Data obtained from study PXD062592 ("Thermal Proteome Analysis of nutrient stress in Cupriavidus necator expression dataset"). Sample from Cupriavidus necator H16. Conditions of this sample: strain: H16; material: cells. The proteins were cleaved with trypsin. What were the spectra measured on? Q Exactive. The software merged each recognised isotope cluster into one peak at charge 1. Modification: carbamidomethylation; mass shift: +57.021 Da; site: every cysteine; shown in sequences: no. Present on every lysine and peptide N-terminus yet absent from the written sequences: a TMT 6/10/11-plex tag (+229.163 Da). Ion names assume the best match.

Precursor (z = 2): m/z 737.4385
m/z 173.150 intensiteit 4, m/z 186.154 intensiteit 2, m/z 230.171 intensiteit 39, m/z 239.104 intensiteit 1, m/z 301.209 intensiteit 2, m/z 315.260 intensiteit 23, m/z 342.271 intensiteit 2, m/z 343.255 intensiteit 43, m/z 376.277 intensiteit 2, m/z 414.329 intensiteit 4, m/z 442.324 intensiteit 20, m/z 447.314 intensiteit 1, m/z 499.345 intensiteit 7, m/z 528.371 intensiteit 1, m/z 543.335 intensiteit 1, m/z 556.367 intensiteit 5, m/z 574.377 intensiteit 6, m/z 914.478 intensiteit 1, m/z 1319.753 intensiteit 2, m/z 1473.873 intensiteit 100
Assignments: y1 (376.277), y2 (447.314), b1 (301.209), b3 (543.335), b7 (914.478), prec (1473.873), cleaved tag (230.171)
Putative IDs:
* ALEGENAIAK	very likely
Theoretical neutral mass: 1472.8604 Da; Mass error: +1.4 ppm; Share of listed intensity explained: 54%; Backbone bonds with an ion: 5 of 9; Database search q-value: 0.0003; Protein: Nucleoside diphosphate kinase (ndk, Q0K958); Position in protein: 76-85; Specificity: one end was not made by the enzyme; Order not shown by the fragments: L2-E3, G4-A7